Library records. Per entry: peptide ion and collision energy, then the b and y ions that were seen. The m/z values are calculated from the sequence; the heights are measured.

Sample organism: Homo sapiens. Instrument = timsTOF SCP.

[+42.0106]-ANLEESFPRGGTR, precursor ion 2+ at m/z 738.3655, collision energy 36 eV
228.098  551 "b(2)"; 276.167  471 "y(2)"; 333.188  494 "y(3)"; 341.182  827 "b(3)"; 390.210  482 "y(4)";
470.225  253 "b(4)"; 546.311  471 "y(5)"; 599.267  379 "b(5)"; 643.363  115 "y(6)"; 686.299  390 "b(6)";
790.432  999 "y(7)"; 877.464  126 "y(8)"

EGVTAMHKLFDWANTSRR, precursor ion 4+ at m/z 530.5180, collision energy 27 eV
260.154  460 "y(4)^2+"; 286.140  453 "b(3)"; 418.252  390 "y(3)"; 445.733  624 "y(7)^2+"; 503.247  507 "y(8)^2+";
519.300  492 "y(4)"; 557.789  710 "b(10)^2+"; 576.781  562 "y(9)^2+"; 615.303  585 "b(11)^2+"; 633.323  671 "y(10)^2+";
633.343  999 "y(5)"; 697.370  570 "y(11)^2+"; 704.380  562 "y(6)"; 765.900  531 "y(12)^2+"; 831.420  78 "y(13)^2+"

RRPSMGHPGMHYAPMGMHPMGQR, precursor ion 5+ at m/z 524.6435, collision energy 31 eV
303.178  280 "y(2)"; 313.210  245 "b(2)"; 343.182  207 "b(6)^2+"; 360.199  693 "y(3)"; 363.179  289 "y(6)^2+";
410.262  254 "b(3)"; 411.711  999 "b(7)^2+"; 457.210  362 "y(8)^2+"; 460.238  168 "b(8)^2+"; 488.748  271 "b(9)^2+";
491.239  641 "y(4)"; 522.730  336 "y(9)^2+"; 554.269  982 "b(10)^2+"; 571.257  530 "y(10)^2+"; 588.292  827 "y(5)";
606.775  629 "y(11)^2+"; 622.798  766 "b(11)^2+"; 628.335  233 "b(5)"; 685.356  95 "b(6)"; 688.307  280 "y(12)^2+";
725.351  245 "y(6)"; 739.848  465 "b(13)^2+"; 788.375  258 "b(14)^2+"; 822.415  224 "b(7)"; 856.392  129 "y(7)";
882.406  211 "b(16)^2+"; 899.394  86 "y(16)^2+"; 913.413  121 "y(8)"; 1044.454  198 "y(9)"; 1141.506  116 "y(10)"

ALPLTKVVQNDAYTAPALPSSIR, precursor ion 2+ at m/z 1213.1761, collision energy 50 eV
282.181  434 "b(3)"; 375.235  271 "y(3)"; 395.265  717 "b(4)"; 462.267  152 "y(4)"; 496.313  999 "b(5)";
559.320  956 "y(5)"; 624.408  912 "b(6)"; 672.404  586 "y(6)"; 723.476  869 "b(7)"; 822.545  510 "b(8)";
840.494  228 "y(8)"; 911.531  195 "y(9)"; 950.603  380 "b(9)"; 1012.579  803 "y(10)"; 1064.646  228 "b(10)";
1603.807  358 "y(15)"

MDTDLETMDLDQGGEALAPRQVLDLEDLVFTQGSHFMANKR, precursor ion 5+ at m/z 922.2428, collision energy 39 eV
348.122  893 "b(3)"; 452.235  542 "y(7)^2+"; 463.149  861 "b(4)"; 488.294  351 "y(4)"; 524.261  903 "y(9)^2+";
576.233  627 "b(5)"; 588.291  744 "y(10)^2+"; 638.814  999 "y(11)^2+"; 705.276  521 "b(6)"; 712.349  553 "y(12)^2+";
761.883  935 "y(13)^2+"; 806.324  606 "b(7)"; 818.425  765 "y(14)^2+"; 903.462  500 "y(7)"; 937.364  202 "b(8)";
940.460  808 "y(16)^2+"; 1047.515  436 "y(9)"; 1052.391  755 "b(9)"; 1165.475  436 "b(10)"

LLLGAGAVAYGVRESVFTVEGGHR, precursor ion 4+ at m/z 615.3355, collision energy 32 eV
227.175  999 "b(2)"; 369.199  278 "y(3)"; 426.221  166 "y(4)"; 451.728  500 "y(8)^2+"; 555.263  652 "y(5)";
654.332  874 "y(6)"; 687.350  527 "y(12)^2+"; 755.379  611 "y(7)"; 765.395  486 "y(14)^2+"; 882.445  930 "y(16)^2+";
931.979  805 "y(17)^2+"; 1060.038  430 "y(21)^2+"

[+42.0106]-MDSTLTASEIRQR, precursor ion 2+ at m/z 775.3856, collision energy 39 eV
289.085  999 "b(2)"; 303.178  379 "y(2)"; 477.165  655 "b(4)"; 572.363  370 "y(4)"; 590.249  413 "b(5)";
691.297  190 "b(6)"; 788.437  439 "y(6)"; 859.474  431 "y(7)"; 960.522  465 "y(8)"